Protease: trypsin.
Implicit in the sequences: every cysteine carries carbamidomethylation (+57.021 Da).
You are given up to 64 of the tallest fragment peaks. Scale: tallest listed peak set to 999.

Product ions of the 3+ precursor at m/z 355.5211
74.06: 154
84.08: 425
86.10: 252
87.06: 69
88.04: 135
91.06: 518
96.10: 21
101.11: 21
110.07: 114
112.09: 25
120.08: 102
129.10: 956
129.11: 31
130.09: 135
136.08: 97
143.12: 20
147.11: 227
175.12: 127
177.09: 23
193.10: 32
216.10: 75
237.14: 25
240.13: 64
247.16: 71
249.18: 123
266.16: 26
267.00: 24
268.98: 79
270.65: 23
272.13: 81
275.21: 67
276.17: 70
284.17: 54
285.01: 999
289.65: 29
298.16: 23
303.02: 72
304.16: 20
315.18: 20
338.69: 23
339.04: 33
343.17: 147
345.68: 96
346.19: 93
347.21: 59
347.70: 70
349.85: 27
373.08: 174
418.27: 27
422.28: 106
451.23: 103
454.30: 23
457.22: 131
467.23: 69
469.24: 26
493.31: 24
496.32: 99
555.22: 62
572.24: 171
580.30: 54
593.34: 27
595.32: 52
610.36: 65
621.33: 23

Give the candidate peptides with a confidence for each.
1) RDANDAFKK (prob. 0.99)

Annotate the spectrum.
  74.06 y1++
  84.08 imm(K-NH3)
  87.06 imm(N)
  88.04 imm(D)
  101.11 imm(K)
  112.09 imm(R-NH3)
  120.08 imm(F)
  129.10 y1-H2O
  129.11 a1
  130.09 y1-NH3
  147.11 y1
  247.16 y4++
  272.13 b2
  275.21 y2
  315.18 a3
  343.17 b3
  349.85 prec-NH3+++
  422.28 y3
  457.22 b4
  493.31 y4
  555.22 b5-NH3
  572.24 b5

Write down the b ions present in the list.
b2, b3, b4 and b5.

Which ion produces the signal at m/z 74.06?
m/z 74.06 corresponds to y1++, i.e. the last residue (K), charge 2+.